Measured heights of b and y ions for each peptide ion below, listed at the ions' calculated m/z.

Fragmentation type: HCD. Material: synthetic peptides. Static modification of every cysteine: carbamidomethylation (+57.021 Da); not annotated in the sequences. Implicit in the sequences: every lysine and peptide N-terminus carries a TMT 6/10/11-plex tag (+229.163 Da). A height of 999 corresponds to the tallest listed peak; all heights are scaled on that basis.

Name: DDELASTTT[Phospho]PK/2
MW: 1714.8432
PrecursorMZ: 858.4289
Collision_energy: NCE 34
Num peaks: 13
345.197 70 b1
376.276 100 y1
460.224 190 b2
473.328 999 y2
589.267 140 b3
702.351 140 b4
755.390 10 y4
773.388 160 b5
860.420 90 b6
943.470 60 y6
961.468 50 b7
1062.515 20 b8
1371.661 10 y10

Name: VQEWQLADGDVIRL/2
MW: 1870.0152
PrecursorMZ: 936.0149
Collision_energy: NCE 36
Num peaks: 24
288.203 81 y2
329.239 525 b1
401.287 61 y3
457.297 323 b2
500.355 726 y4
586.340 484 b3
615.382 20 y5
672.404 999 y6
772.419 232 b4
787.431 71 y7
858.468 141 y8
870.468 71 b13++
900.478 353 b5
971.552 101 y9
1013.562 172 b6
1084.599 71 b7
1099.611 71 y10
1199.626 252 b8
1285.690 141 y11
1371.674 182 b10
1414.733 71 y12
1470.743 30 b11
1542.791 101 y13
1583.827 10 b12

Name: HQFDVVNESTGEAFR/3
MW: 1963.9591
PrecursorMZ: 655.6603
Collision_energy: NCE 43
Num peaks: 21
175.119 170 y1
184.118 40 b1++
248.147 260 b2++
321.682 80 b3++
322.187 60 y2
367.229 480 b1
379.195 999 b4++
393.224 160 y3
428.729 50 b5++
495.288 280 b2
522.267 30 y4
579.289 130 y5
642.356 60 b3
680.336 90 y6
757.383 569 b4
767.368 160 y7
856.451 90 b5
896.411 50 y8
955.520 20 b6
1010.454 100 y9
1109.522 30 y10

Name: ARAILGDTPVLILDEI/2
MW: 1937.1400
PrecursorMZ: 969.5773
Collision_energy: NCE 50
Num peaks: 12
132.102 63 y1
301.207 111 b1
457.308 143 b2
514.309 222 b8++
528.346 32 b3
562.835 270 b9++
612.369 32 b10++
641.430 79 b4
754.514 63 b5
811.535 95 b6
926.562 999 b7
1027.610 111 b8

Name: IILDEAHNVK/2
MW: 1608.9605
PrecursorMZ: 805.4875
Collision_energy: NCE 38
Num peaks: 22
343.254 999 b1
376.276 819 y1
456.338 719 b2
475.344 320 y2
511.298 60 b7++
568.319 230 b8++
569.422 290 b3
577.822 40 y8++
589.387 619 y3
634.364 120 y9++
684.449 899 b4
726.446 519 y4
797.483 300 y5
813.492 599 b5
884.529 470 b6
926.526 380 y6
1021.588 230 b7
1041.553 230 y7
1135.631 290 b8
1154.637 310 y8
1234.699 130 b9
1267.721 310 y9

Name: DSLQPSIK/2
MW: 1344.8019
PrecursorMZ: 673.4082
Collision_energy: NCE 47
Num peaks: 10
345.197 939 b1
376.276 579 y1
432.229 999 b2
489.360 150 y2
545.313 400 b3
576.392 110 y3
673.372 140 b4
673.445 190 y4
770.425 20 b5
857.457 30 b6

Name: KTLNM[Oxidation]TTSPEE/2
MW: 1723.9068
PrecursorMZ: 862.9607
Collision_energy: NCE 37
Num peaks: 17
148.060 20 y1
277.103 140 y2
374.156 999 y3
461.188 180 y4
531.823 140 b5++
582.347 200 b6++
587.428 190 b1
632.870 170 b7++
676.386 110 b8++
688.476 100 b2
789.434 20 b10++
801.560 70 b3
915.603 170 b4
1062.638 20 b5
1163.686 20 b6
1264.734 20 b7
1351.766 20 b8

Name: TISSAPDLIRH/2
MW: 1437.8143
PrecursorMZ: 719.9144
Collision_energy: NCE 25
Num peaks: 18
156.077 281 y1
312.178 62 y2
331.218 219 b1
425.262 31 y3
444.302 187 b2
531.334 125 b3
538.346 749 y4
618.366 94 b4
642.380 999 b10++
689.403 250 b5
750.426 156 y6
821.463 62 y7
901.483 593 b7
908.495 94 y8
995.527 187 y9
1014.567 31 b8
1108.611 125 y10
1127.651 62 b9